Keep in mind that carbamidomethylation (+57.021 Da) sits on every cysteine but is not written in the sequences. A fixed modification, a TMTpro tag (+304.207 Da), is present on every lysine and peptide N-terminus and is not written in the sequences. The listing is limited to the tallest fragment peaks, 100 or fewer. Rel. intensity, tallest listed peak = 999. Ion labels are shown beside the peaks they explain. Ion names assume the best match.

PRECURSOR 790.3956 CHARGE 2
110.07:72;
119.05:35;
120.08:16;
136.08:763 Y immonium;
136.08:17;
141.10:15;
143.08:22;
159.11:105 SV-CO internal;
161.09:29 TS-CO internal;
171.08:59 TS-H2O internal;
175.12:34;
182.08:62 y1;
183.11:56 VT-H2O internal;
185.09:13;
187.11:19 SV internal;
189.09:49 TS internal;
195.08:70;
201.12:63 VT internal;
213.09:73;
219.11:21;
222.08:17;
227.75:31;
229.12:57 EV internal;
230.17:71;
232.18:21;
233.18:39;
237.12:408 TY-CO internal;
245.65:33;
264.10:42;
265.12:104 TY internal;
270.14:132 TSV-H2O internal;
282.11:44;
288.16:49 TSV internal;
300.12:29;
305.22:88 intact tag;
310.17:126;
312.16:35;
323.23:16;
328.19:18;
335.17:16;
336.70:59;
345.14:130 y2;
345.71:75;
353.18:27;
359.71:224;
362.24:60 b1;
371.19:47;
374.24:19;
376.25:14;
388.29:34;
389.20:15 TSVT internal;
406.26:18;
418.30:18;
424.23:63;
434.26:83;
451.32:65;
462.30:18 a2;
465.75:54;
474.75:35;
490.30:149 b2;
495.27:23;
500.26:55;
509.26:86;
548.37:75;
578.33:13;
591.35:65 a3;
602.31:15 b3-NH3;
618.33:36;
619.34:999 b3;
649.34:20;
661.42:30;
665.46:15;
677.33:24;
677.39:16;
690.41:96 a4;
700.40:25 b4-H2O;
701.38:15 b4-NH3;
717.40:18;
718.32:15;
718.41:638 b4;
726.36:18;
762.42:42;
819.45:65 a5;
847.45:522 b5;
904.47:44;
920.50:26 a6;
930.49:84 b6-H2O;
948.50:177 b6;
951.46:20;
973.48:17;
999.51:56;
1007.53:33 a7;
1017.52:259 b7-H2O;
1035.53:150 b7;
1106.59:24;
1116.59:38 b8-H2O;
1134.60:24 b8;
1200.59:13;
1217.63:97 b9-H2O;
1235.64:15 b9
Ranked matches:
1. GQEVETSVTYY: high, 99%
Molecular formula: C64[13C]7H107N13[15N]2O25 | Theoretical neutral mass: 1578.7738 Da | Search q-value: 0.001 | Protein match: Cytochrome b5 type B (CYB5B, O43169) | Residues: 17-27 | Protein's organism: Homo sapiens | Neutral mass: 1578.777 Da | Peptide ends: one end was not made by the enzyme | Residues whose order the peaks leave open: none

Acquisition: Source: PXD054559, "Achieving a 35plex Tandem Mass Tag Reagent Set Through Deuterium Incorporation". Sample organism: Homo sapiens. Conditions of this sample: material: cells. Peptides were generated by digestion with trypsin. Ion dissociation was performed by HCD.